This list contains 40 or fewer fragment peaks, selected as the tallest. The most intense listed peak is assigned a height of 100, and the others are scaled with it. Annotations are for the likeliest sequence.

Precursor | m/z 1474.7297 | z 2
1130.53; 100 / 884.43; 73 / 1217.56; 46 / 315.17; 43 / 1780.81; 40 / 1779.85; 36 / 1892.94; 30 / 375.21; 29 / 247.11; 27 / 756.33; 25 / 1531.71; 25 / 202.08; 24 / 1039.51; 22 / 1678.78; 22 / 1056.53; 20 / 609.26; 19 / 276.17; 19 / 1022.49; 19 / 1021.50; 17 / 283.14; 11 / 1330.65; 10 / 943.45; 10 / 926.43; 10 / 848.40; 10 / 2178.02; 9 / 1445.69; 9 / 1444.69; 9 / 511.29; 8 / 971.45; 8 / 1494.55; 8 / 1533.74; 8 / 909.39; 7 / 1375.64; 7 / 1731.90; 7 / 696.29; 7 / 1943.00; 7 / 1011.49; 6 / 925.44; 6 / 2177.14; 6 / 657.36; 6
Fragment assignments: y9+ 1130.53; y10+ 1217.56; b3+ 315.17; y15+ 1779.85; y16+ 1892.94; y3+ 375.21; y2+ 247.11; internal-PGQYYF 756.33; y13+ 1531.71; b2+ 202.08; b10-NH3+ 1039.51; y14+ 1678.78; b10+ 1056.53; internal-PGQYY 609.26; internal-FK 276.17; internal-PGQ 283.14; y11+ 1330.65; b9+ 943.45; b9-NH3+ 926.43; y6+ 848.40; y12+ 13C 1445.69; y12+ 1444.69; b5-H2O+ 511.29; b16+ 1731.90; b9-H2O+ 925.44; b6+ 657.36
Call: SNLLTQDNGILTFSNLSPGQYYFKPM (99%)
Error: +0.8 ppm
Matched intensity: 72%
Bonds covered: 15 of 25
Order not shown by the fragments: S1-N2, L4-Q6, D7-G9, P18-Q20, Y21-F23, P25-M26

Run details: The origin of the sample is Homo sapiens. Sample conditions: strain: LoVo. Fragmented using HCD.